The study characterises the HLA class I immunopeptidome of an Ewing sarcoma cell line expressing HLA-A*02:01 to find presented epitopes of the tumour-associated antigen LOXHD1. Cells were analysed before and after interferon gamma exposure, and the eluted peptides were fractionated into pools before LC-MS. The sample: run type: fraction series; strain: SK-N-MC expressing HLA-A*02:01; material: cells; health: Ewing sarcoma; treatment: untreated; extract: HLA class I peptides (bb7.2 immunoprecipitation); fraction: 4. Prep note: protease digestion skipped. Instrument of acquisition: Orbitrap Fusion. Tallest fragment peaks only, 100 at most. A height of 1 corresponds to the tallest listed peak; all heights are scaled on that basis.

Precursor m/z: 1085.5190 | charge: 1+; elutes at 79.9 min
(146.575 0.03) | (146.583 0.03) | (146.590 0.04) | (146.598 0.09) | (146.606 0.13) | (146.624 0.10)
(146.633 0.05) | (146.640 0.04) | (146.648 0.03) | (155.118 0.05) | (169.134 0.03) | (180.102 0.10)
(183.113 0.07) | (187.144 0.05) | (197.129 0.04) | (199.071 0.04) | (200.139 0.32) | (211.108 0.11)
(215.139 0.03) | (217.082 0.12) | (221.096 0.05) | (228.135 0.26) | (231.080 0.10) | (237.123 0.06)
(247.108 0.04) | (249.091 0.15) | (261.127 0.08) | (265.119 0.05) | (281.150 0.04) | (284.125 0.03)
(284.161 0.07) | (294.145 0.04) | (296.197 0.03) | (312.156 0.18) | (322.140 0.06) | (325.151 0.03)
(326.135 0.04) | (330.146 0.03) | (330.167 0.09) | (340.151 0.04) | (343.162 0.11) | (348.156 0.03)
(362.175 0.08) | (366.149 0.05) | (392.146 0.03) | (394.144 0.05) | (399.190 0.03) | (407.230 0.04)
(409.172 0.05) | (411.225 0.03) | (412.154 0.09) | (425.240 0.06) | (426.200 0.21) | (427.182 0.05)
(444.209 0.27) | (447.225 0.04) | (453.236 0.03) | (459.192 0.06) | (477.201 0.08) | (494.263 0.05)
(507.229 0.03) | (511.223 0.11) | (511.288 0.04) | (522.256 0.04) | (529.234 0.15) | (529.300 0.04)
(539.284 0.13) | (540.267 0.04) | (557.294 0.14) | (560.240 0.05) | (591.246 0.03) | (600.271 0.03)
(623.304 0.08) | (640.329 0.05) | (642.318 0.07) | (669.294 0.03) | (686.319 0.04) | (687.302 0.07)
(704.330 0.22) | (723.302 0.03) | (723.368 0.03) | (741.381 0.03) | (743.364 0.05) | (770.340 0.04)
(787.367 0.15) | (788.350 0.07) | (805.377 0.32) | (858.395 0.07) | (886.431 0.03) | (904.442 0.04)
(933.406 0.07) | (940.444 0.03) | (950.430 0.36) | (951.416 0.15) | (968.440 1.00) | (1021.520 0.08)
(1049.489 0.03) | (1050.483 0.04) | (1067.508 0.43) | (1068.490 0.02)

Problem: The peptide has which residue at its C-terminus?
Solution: It is valine (V).

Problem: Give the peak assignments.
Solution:
281.150 → y2
529.234 → y4
642.318 → y5
743.364 → y6
858.395 → y7
228.135 → b2
343.162 → b3
444.209 → b4
557.294 → b5
704.330 → b6
805.377 → b7
968.440 → b8
511.223 → y4-H2O
426.200 → b4-H2O
427.182 → b4-NH3
539.284 → b5-H2O
540.267 → b5-NH3
640.329 → b6-CH4SO
686.319 → b6-H2O
687.302 → b6-NH3
741.381 → b7-CH4SO
787.367 → b7-H2O
788.350 → b7-NH3
904.442 → b8-CH4SO
950.430 → b8-H2O
951.416 → b8-NH3
200.139 → a2
529.300 → a5
940.444 → a8
1021.520 → parent-CH4SO
1067.508 → parent-H2O
1068.490 → parent-NH3
187.144 → TL-CO internal
197.129 → TL-H2O internal
199.071 → DT-H2O internal
215.139 → TL internal
217.082 → DT internal
221.096 → M(+15.99)T-CO internal
231.080 → M(+15.99)T-H2O internal
237.123 → TY-CO internal
247.108 → TY-H2O internal
249.091 → M(+15.99)T internal
261.127 → LM(+15.99) internal
265.119 → TY internal
312.156 → LDT-H2O internal
330.167 → LDT internal
362.175 → TLM(+15.99) internal
394.144 → M(+15.99)TY-H2O internal
412.154 → M(+15.99)TY internal
477.201 → DTLM(+15.99) internal

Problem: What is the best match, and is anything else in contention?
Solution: NLDTLM(+15.99)TYV
Assignment confidence: firm
Competing matches: -

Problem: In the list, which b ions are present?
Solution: b2, b3, b4, b5, b6, b7 and b8.